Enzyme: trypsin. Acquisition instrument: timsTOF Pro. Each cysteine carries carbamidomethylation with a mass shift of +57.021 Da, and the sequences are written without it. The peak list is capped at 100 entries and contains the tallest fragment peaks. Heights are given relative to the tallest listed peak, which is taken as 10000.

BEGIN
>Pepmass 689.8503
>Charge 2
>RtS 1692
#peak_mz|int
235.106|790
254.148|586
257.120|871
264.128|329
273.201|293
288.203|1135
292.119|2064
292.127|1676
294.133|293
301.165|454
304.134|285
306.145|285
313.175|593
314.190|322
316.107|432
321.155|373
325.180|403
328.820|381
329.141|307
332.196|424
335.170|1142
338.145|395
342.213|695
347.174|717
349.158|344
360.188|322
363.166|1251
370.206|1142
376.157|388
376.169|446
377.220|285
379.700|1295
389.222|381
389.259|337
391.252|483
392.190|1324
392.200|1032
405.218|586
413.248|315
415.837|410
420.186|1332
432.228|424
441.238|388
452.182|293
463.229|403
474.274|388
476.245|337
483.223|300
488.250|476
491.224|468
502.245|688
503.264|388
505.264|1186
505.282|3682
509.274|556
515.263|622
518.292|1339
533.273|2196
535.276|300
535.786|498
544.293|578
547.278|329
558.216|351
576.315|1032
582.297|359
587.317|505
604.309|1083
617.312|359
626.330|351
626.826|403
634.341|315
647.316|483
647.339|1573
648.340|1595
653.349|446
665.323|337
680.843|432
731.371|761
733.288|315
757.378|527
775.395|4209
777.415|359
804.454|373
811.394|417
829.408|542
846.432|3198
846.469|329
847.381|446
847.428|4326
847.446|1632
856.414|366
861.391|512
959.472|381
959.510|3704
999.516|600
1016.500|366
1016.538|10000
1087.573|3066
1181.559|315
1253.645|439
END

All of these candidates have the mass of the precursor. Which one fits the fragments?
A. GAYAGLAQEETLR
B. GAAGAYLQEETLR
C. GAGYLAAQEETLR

A
The matched b and y ions number 14 for A, 7 for B and 7 for C.

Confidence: very high, 99%
Fragment annotation: {"235.106": "AY internal", "288.203": "y2", "292.127": "b3", "306.145": "AYA internal", "335.170": "a4", "363.166": "b4", "370.206": "GLAQ internal", "392.190": "a5", "420.186": "b5", "515.263": "b6-H2O", "518.292": "y4", "533.273": "b6", "535.786": "y10-NH3(2+)", "544.293": "y10(2+)", "576.315": "a7", "604.309": "b7", "617.312": "y11-NH3(2+)", "647.339": "y5", "680.843": "prec-H2O(2+)", "757.378": "y6-H2O", "775.395": "y6", "829.408": "y7-NH3", "846.432": "y7", "959.510": "y8", "999.516": "y9-NH3", "1016.538": "y9", "1087.573": "y10"}